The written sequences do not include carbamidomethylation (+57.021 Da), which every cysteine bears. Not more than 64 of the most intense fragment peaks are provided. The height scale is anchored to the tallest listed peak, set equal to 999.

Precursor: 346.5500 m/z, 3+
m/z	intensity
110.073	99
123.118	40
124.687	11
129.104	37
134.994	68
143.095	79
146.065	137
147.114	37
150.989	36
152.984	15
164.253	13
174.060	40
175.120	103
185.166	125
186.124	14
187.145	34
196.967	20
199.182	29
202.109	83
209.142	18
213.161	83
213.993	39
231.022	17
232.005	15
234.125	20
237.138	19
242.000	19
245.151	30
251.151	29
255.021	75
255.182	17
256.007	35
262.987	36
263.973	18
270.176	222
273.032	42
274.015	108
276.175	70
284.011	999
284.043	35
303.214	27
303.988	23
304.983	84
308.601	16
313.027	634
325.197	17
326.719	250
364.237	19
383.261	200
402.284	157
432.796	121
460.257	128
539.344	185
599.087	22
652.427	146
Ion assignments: y1 +R (175.120), y2 +K (303.214), y3 +V (402.284), y4 +H (539.344), y4^2+ (270.176), y5 +L (652.427), y5^2+ (326.719), y6^2+ +L (383.261), y7^2+ +V (432.796), b1 +[+42.0106]-M (174.060), a1 (146.065), internal-LLH (364.237), imm H (110.073)
Best candidate: [+42.0106]-MVLLHVKR
ID confidence: 99%
Next best: none in contention
Theoretical neutral mass: 1036.6216 Da; Precursor mass error: +6.4 ppm; Cleavages seen: 7 of 7; Taxon: Homo sapiens; Measured neutral mass: 1036.628 Da

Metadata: The sample was obtained from Homo sapiens. Peptides were produced with trypsin as the protease. Fragmented using HCD.